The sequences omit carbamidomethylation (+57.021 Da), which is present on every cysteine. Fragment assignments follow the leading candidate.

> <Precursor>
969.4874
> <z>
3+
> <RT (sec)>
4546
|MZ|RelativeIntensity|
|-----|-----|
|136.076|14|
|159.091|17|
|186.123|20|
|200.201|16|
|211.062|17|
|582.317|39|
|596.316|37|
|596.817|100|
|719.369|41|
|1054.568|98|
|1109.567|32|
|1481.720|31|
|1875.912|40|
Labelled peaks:
- 719.369: y_6
- 1109.567: y_9 +YNI
- 1481.720: y_13
- 186.123: b_2 +GK
- 1054.568: b_10
- 596.316: b_11^2 +H
- 136.076: imm Y
- 159.091: imm W
Top candidate: GKAEAHFSLIHYAGTVDYNITGWLDK - 60%
Precursor neutral mass: 2905.440 Da

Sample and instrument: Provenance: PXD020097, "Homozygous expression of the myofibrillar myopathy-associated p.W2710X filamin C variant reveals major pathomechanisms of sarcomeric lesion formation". Derived from Mus musculus. The sample: material: soleus muscle fiber sarcoplasm, laser-microdissected; extract: tryptic digest. Digested with trypsin. MS instrument: Q Exactive.